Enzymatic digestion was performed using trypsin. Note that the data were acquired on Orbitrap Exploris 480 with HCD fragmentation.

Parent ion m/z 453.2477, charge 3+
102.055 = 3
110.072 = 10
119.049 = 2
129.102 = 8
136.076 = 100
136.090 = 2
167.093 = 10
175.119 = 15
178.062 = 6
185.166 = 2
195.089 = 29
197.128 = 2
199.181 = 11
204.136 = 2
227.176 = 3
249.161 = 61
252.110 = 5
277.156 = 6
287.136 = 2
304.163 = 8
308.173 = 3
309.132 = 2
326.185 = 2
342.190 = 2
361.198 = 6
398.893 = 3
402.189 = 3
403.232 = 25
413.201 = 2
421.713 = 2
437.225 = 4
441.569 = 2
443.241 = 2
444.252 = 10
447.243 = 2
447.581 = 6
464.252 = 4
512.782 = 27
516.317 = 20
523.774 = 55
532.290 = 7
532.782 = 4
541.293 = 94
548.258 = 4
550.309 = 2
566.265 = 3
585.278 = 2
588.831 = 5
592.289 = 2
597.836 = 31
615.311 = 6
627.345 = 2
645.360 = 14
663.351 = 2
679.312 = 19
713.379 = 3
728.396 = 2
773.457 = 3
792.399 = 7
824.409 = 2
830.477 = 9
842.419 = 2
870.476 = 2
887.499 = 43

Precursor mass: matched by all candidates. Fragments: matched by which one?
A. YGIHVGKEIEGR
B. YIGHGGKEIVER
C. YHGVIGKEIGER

B - YIGHGGKEIVER. How many b and y ions does each candidate match? 5 for A, 17 for B and 3 for C.

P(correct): 99%
Peak assignments:
  175.12 y1 +R
  304.16 y2 +E
  403.23 y3 +V
  516.32 y4 +I
  645.36 y5 +E
  773.46 y6 +K
  830.48 y7 +G
  887.50 y8 +G
  444.25 y8 2+
  512.78 y9 2+ +H
  342.19 y9 3+
  541.29 y10 2+ +G
  361.20 y10 3+
  597.84 y11 2+ +I
  398.89 y11 3+
  277.16 b2 +YI
  585.28 b6
  713.38 b7 +K
  842.42 b8 +E
  421.71 b8 2+
  287.14 y2-NH3
  627.35 y5-H2O
  870.48 y8-NH3
  532.29 y10-H2O 2+
  532.78 y10-NH3 2+
  588.83 y11-H2O 2+
  824.41 b8-H2O
  413.20 b8-NH3 2+
  249.16 a2
  447.24 precursor-H2O 3+
  167.09 int GH-CO
  195.09 int GH
  252.11 int GHG
  308.17 int IGH
  309.13 int GHGG
  102.06 immonium E
  110.07 immonium H
  136.08 immonium Y